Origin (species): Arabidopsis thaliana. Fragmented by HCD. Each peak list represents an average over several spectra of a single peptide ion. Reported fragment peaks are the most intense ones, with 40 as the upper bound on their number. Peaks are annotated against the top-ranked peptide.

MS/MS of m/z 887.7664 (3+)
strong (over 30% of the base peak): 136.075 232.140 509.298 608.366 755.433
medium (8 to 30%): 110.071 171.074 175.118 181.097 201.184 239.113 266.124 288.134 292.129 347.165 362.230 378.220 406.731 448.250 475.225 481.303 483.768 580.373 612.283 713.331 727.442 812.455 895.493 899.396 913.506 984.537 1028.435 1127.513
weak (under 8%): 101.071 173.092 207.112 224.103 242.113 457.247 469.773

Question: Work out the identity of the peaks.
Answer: [(101.071, "imm. Q"), (110.071, "imm. H"), (136.075, "imm. Y"), (173.092, "TA internal"), (175.118, "y1+"), (232.140, "y2+"), (239.113, "TH internal"), (266.124, "HQ internal"), (292.129, "YQ internal"), (347.165, "y3+"), (362.230, "b1+"), (475.225, "y4+"), (481.303, "a2+"), (509.298, "b2+"), (580.373, "a3+"), (608.366, "b3+"), (612.283, "y5+"), (713.331, "y6+"), (727.442, "a4+"), (755.433, "b4+"), (812.455, "b5+"), (895.493, "b6-H2O+"), (899.396, "y8+"), (913.506, "b6+"), (984.537, "b7+"), (1028.435, "y9+"), (1127.513, "y10+")]

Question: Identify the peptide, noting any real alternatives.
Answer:
#1 [iTRAQ8plex]-GFVFGTATSAYQVEGETHQDGR | very strong, 99%

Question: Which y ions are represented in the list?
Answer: y1, y2, y3, y4, y5, y6, y8, y9 and y10.

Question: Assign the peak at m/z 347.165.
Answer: The ion y3+ accounts for m/z 347.165: the last 3 residues (DGR), charge 1+.

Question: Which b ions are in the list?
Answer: b1, b2, b3, b4, b5, b6 and b7.

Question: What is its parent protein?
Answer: Beta-glucosidase 44 (BGLU44, Q9LV33), residues 47 to 68.